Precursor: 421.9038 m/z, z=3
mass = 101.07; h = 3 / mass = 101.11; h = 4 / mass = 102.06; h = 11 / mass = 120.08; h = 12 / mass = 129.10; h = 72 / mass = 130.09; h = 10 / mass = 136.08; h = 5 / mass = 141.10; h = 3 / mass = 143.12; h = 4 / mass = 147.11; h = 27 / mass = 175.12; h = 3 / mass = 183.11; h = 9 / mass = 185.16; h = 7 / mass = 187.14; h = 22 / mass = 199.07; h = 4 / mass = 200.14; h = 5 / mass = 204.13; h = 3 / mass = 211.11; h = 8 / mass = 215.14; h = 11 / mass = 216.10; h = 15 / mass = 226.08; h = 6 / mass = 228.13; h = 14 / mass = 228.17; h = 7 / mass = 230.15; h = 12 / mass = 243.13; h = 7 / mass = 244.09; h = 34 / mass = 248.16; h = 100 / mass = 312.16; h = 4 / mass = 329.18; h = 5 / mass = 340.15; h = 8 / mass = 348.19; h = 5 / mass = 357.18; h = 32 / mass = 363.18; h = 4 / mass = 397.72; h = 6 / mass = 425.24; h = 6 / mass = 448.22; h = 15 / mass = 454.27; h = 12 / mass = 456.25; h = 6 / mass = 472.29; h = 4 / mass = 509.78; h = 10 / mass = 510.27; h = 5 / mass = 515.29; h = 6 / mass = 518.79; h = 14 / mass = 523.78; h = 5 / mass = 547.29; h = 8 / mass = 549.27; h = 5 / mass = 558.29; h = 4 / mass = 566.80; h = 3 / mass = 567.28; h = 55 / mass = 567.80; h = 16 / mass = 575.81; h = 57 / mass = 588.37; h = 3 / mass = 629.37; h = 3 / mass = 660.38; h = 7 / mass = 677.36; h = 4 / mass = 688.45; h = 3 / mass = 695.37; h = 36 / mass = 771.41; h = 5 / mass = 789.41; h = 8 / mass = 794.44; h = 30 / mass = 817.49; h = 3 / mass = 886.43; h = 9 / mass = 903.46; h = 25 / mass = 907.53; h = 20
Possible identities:
  INELVKGFDTK, high, 99%
Monoisotopic mass: 1262.6871 Da; Error: +2.0 ppm; Measured neutral mass: 1262.690 Da
Peak assignments: 147.11 [y1+] | 248.16 [y2+] | 695.37 [y6+] | 348.19 [y6++] | 794.44 [y7+] | 397.72 [y7++] | 907.53 [y8+] | 454.27 [y8++] | 518.79 [y9++] | 575.81 [y10++] | 228.13 [b2+] | 357.18 [b3+] | 129.10 [y1-H2O+] | 130.09 [y1-NH3+] | 230.15 [y2-H2O+] | 549.27 [y5-H2O+] | 677.36 [y6-H2O+] | 509.78 [y9-H2O++] | 510.27 [y9-NH3++] | 566.80 [y10-H2O++] | 211.11 [b2-NH3+] | 340.15 [b3-NH3+] | 200.14 [a2+] | 329.18 [a3+] | 215.14 [EL-CO internal] | 216.10 [NE-CO internal] | 226.08 [NE-H2O internal] | 243.13 [EL internal] | 244.09 [NE internal] | 448.22 [KGFD internal] | 456.25 [NELV internal] | 101.11 [immonium K] | 102.06 [immonium E] | 120.08 [immonium F]

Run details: Conditions of this sample: material: tempeh; extract: SDS lysate, S-Trap tryptic peptides. Enzyme used for proteolysis: trypsin. These are HCD spectra acquired on Orbitrap Exploris 480.